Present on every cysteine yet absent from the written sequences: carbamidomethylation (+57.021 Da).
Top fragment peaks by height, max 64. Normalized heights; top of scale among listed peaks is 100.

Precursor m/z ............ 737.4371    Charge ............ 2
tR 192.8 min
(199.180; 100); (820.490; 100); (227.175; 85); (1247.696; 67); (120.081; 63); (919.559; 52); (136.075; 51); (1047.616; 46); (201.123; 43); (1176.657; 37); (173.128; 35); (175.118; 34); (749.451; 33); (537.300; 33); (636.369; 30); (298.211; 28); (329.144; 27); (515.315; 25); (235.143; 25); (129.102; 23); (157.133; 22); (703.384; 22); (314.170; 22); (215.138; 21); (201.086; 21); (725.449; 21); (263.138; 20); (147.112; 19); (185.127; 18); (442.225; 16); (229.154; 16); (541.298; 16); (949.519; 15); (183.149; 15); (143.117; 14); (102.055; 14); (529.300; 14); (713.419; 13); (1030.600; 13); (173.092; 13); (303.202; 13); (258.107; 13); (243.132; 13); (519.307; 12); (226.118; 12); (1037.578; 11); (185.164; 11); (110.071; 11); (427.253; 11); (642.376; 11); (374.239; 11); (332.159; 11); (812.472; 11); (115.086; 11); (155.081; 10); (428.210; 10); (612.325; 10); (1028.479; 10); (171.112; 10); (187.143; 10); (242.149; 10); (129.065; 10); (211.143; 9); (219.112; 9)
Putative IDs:
- ILAEQVAIVYAGVK, probability 99%
Modifications: none; Chemical formula: C69H116N16O19; Calculated mass: 1472.8603 Da; Precursor mass error: -0.4 ppm; Intensity explained: 65%; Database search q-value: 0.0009; Observed mass: 1472.860 Da; Residues the ladder does not order: G12-V13
Fragment annotation: 199.180 a2 | 820.490 y8 | 227.175 b2 | 1247.696 y12 | 919.559 y9 | 136.075 imm Y | 1047.616 y10 | 1176.657 y11 | 749.451 y7 | 537.300 y5 | 636.369 y6 | 298.211 b3 | 329.144 AEQ internal | 235.143 VY-CO internal | 129.102 y1-H2O | 157.133 LA-CO internal | 314.170 LAE internal | 201.086 AE internal | 263.138 VY internal | 147.112 y1 | 185.127 LA internal | 442.225 LAEQ internal | 229.154 y2-NH3 | 143.117 VA-CO internal | 102.055 imm E | 173.092 AE-CO internal | 303.202 y3 | 258.107 EQ internal | 427.253 b4 | 374.239 y4 | 428.210 AEQV internal | 171.112 VA internal | 129.065 AG internal

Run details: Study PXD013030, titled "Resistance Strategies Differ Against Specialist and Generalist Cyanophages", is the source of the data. Conditions of this sample: organism: Synechococcus; treatment: cyanophage infection. Enzyme used for proteolysis: trypsin. Data were collected with HCD fragmentation on Q Exactive.